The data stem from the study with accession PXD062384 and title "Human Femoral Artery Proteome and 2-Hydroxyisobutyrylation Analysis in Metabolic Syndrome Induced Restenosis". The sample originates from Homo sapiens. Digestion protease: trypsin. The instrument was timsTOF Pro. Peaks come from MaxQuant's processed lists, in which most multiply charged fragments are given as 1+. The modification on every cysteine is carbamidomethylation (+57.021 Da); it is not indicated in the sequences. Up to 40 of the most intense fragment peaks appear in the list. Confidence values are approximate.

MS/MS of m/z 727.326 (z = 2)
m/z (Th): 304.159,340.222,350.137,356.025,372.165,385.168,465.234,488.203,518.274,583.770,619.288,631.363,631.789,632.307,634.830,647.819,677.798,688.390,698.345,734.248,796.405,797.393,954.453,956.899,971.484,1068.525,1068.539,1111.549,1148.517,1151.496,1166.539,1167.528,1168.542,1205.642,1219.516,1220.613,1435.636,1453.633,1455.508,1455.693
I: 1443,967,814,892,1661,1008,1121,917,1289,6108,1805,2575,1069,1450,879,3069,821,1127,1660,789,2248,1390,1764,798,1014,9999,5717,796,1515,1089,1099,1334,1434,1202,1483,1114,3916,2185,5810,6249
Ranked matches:
#1 TDAPDCYLSFHK [99%]
Mods: only the fixed ones | Chemical formula: C64H92N16O21S | Theoretical neutral mass: 1452.6344 Da | Explained intensity: 23% | Bond coverage: 6 of 11 | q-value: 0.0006 | Species: Homo sapiens | Order taken from the database: T1-D2, C6-Y7, S9-K12
Marked peaks: 583.770 -> y9^2, 631.363 -> y5, 619.288 -> y10^2, 954.453 -> y7, 372.165 -> int. SFH, 1148.517 -> y9-H2O, 518.274 -> y4, 1166.539 -> y9, 385.168 -> b4